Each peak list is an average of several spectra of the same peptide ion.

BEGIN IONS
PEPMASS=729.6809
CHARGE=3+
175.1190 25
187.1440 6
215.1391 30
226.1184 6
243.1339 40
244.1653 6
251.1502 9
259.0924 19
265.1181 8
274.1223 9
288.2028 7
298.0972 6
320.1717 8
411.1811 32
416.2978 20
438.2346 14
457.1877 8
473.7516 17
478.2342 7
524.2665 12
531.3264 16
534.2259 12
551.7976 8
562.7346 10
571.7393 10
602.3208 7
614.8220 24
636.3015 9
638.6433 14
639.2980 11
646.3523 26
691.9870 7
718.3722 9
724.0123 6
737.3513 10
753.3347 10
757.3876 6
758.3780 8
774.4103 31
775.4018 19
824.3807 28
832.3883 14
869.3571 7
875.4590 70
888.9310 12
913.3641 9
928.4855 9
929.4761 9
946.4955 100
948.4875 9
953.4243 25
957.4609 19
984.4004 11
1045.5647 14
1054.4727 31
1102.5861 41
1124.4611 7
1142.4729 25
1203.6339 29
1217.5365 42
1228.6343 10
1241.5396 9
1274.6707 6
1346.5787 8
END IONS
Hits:
#1 IC[Carbamidomethyl]HLN[Deamidated]NC[Carbamidomethyl]ATGVATQDDKLR (confidence 0.85)
#2 IC[Carbamidomethyl]HLNN[Deamidated]C[Carbamidomethyl]ATGVATQDDKLR (confidence 0.15)
Modified residues: carbamidomethylation on C2, deamidation on N5 and carbamidomethylation on C7
Bond coverage: 18 of 18
Order taken from the database: none
Peak annotations, assuming the first: 946.4955 -> y8, 875.4590 -> y7, 1102.5861 -> y10, 411.1811 -> b3, 774.4103 -> y6, 1203.6339 -> y11, 646.3523 -> y5, 1142.4729 -> b10, 175.1190 -> y1, 416.2978 -> y3, 957.4609 -> y17^2+, 775.4018 -> y6 isotope, 473.7516 -> y8^2+, 531.3264 -> y4, 438.2346 -> y7^2+, 832.3883 -> y15^2+, 638.6433 -> y17^3+, 1045.5647 -> y9, 888.9310 -> y16^2+, 534.2259 -> b9-H2O^2+, 524.2665 -> b4, 984.4004 -> b8, 639.2980 -> b5, 571.7393 -> b10^2+, 753.3347 -> b6, 562.7346 -> b10-H2O^2+, 251.1502 -> HL internal, 928.4855 -> y8-H2O, 274.1223 -> b2, 913.3641 -> b7, 1241.5396 -> b11, 929.4761 -> y8-NH3, 457.1877 -> b7^2+, 551.7976 -> y10^2+, 691.9870 -> y18^3+, 1124.4611 -> b10-H2O, 288.2028 -> y2, 602.3208 -> y11^2+, 757.3876 -> y6-NH3, 1274.6707 -> y12, 298.0972 -> C[Carbamidomethyl]H internal, 724.0123 -> parent-NH3^3+

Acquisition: This sample is of Escherichia coli origin. The data were collected using HCD fragmentation.